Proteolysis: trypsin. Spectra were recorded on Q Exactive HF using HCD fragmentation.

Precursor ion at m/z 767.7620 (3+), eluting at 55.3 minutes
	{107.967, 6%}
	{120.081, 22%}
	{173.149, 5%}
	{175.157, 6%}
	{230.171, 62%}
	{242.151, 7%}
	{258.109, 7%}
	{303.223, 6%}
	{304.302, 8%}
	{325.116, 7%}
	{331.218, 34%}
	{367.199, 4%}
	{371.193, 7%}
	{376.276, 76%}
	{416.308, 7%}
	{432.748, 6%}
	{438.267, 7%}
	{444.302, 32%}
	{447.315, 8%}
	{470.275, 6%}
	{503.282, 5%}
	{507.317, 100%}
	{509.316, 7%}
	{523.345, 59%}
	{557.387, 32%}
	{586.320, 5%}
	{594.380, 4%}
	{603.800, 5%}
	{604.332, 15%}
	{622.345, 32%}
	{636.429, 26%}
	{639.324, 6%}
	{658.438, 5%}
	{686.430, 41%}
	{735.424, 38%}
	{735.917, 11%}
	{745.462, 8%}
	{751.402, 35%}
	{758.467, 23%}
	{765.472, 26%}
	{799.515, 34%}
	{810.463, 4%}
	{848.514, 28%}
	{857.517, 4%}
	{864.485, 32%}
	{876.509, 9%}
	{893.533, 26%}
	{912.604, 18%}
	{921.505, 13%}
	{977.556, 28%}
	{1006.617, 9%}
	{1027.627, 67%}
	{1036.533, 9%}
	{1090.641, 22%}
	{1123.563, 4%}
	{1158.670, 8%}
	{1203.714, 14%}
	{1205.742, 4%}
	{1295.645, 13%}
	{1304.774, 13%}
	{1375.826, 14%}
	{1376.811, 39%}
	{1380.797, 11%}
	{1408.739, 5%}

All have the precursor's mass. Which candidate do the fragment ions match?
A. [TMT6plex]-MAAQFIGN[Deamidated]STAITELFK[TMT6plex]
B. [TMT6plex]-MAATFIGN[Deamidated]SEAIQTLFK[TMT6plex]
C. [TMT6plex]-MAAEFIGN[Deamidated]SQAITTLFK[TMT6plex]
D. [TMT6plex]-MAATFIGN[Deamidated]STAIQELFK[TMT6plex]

Choose D, [TMT6plex]-MAATFIGN[Deamidated]STAIQELFK[TMT6plex].

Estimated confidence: secure
Explained peaks: {"y1": 376.276, "y2": 523.345, "y3": 636.429, "y4": 765.472, "y5": 893.533, "y6": 1006.617, "b3": 503.282, "b4": 604.332, "b5": 751.402, "b6": 864.485, "b7": 921.505, "b8": 1036.533, "b9": 1123.563, "b11": 1295.645, "b12": 1408.739, "y5-NH3": 876.509, "y5-H2O++": 438.267, "b4-H2O": 586.320, "int IQE": 371.193, "F immonium": 120.081, "intact tag": 230.171}